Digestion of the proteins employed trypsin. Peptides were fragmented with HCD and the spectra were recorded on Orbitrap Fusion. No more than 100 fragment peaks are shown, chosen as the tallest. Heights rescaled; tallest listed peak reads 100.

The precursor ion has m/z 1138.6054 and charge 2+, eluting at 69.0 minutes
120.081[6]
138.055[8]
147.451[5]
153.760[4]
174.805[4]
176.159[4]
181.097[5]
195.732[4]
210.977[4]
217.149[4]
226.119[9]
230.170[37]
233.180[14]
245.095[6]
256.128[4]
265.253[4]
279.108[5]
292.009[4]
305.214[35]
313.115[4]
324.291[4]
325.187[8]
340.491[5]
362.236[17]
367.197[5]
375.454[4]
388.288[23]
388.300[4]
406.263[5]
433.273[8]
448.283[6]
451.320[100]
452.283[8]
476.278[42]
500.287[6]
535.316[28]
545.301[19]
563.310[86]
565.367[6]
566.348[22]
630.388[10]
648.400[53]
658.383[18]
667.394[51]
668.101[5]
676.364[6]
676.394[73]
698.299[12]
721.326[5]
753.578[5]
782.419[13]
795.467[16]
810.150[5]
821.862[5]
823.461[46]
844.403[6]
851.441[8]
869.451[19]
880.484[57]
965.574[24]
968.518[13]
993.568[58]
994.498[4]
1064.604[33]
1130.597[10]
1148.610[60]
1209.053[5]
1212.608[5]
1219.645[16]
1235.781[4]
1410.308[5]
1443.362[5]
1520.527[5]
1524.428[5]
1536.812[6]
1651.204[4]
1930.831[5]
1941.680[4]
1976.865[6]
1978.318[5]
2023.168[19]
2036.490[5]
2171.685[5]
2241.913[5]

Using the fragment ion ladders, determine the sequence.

The precursor ion at m/z 1138.6054 carries charge 2+, so its neutral mass is 2275.196 Da.

Take water plus a proton (19.018) as the start and read the y series from the C-terminus:
y1 451.320: +432.302 = K(+304.21)
y2 566.348: +115.028 = D
y3 667.394: +101.046 = T
y4 782.419: +115.025 = D
y5 869.451: +87.032 = S
y6 968.518: +99.067 = V
y8 1212.608: +244.090 = a mass that would fit M(+15.99) + P
Beyond the last y ion, up to the whole peptide (MH+): 1063.60 = a gap, not read here

b ladder (N-terminus first), start = proton (1.007):
b1 362.236: +361.229 = G with the terminal +304.21
b2 476.278: +114.042 = N
b3 563.310: +87.032 = S
b4 676.394: +113.084 = L/I
b5 823.461: +147.067 = F
b6 880.484: +57.023 = G
b7 993.568: +113.084 = L/I
b8 1064.604: +71.036 = A

Putting the steps together: [+304.2071]-GNSLFGLA{244.090}VSDTDK[+304.2071]. This is not a full sequence. Any L could be I.

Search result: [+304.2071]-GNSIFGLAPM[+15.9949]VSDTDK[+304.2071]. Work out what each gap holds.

- PM[+15.9949]: calculated 244.088, observed 244.090
Its calculated mass is 2275.202 Da, and the precursor gives 2275.196.

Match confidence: 99%
Peak identities: y1+ (451.320), b3+ (563.310), b4+ (676.394), y8-CH4SO+ (1148.610), b7+ (993.568), b6+ (880.484), a4+ (648.400), y3+ (667.394), b5+ (823.461), b2+ (476.278), intact tag (305.214), b8+ (1064.604), a3+ (535.316), a7+ (965.574), y2+ (566.348), b3-H2O+ (545.301), y5+ (869.451), b4-H2O+ (658.383), b1+ (362.236), y9-CH4SO+ (1219.645), a5+ (795.467), y4+ (782.419), y6+ (968.518), y5-H2O+ (851.441), internal PM[+15.9949] (245.095), imm F (120.081), a2+ (448.283), y12-CH4SO+ (1536.812), y8+ (1212.608)